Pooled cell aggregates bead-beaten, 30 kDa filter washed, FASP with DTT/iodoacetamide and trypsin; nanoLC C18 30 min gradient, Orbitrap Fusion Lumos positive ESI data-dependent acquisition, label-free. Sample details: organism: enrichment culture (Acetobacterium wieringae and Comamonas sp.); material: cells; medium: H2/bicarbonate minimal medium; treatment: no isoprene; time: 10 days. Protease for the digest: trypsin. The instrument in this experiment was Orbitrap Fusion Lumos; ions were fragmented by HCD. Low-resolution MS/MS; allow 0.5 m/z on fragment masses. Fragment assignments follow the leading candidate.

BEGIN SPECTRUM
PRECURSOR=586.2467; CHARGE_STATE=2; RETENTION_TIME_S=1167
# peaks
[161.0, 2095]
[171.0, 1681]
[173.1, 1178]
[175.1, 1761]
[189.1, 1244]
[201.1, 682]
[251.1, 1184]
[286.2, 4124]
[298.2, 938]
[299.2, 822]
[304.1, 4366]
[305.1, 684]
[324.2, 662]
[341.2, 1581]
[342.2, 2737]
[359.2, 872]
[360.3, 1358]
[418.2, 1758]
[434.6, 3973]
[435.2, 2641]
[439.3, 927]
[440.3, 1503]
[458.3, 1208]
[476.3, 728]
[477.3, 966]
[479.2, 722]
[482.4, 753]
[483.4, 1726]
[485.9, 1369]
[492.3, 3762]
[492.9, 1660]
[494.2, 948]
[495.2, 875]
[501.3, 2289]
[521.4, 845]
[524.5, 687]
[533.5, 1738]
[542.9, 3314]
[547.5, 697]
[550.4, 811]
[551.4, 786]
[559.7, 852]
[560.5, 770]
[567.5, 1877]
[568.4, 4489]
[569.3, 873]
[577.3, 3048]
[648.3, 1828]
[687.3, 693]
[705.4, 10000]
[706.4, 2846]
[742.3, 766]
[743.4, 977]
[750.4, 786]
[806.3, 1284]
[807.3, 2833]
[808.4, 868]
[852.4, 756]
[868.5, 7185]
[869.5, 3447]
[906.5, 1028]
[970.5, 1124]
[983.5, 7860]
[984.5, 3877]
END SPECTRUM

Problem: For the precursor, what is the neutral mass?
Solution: It comes to 1170.479 Da, via (m/z − 1.00728) × 2.

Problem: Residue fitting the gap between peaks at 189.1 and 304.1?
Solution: It works out to 115.0, which fits aspartate (D) (residue mass 115.0).

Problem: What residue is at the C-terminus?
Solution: Arginine, i.e. R.

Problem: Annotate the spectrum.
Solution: 175.1 (y1 +R), 418.2 (y3 +KD), 648.3 (y5 +DD), 705.4 (y6 +G), 868.5 (y7 +Y), 434.6 (y7^2), 983.5 (y8 +D), 492.3 (y8^2), 542.9 (y9^2 +T), 189.1 (b2 +ST), 304.1 (b3 +D), 687.3 (y6-18), 171.0 (b2-18), 286.2 (b3-18), 439.3 (a4), 577.3 (p-18^2), 706.4 (y6 M+1), 869.5 (y7 M+1), 984.5 (y8 M+1)

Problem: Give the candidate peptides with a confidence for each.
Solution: STDYGDDKDR, 99%

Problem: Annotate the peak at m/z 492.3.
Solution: The ion y8^2 gives the peak at m/z 492.3; it corresponds to the last 8 residues (DYGDDKDR), charge 2+.

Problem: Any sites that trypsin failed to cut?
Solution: Number missed: 1, directly after K8.